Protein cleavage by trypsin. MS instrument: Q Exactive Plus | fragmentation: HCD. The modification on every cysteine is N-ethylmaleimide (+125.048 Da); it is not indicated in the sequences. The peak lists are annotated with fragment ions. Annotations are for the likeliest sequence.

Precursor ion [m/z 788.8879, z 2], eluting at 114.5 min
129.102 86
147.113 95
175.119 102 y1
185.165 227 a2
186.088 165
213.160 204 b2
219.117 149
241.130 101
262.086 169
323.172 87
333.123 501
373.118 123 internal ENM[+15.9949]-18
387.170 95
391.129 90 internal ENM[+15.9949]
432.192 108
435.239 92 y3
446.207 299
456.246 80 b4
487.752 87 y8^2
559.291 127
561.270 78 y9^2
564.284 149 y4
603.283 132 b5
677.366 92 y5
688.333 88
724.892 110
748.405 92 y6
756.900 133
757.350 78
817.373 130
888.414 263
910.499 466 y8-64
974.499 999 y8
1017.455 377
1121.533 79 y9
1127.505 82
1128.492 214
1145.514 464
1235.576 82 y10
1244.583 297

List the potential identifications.
VLENM[+15.9949]PEALELM[+15.9949]R
Conf.: 99%
Further peaks fit a co-eluting peptide: ANM[+15.9949]VQEAEEICAK (2+), giving 147.113: y1; 186.088: b2; 333.123: b3; 432.192: b4; 446.207: y3; 559.291: y4; 688.333: y5; 817.373: y6; 888.414: y7; 1017.455: y8; 1145.514: y9; 1244.583: y10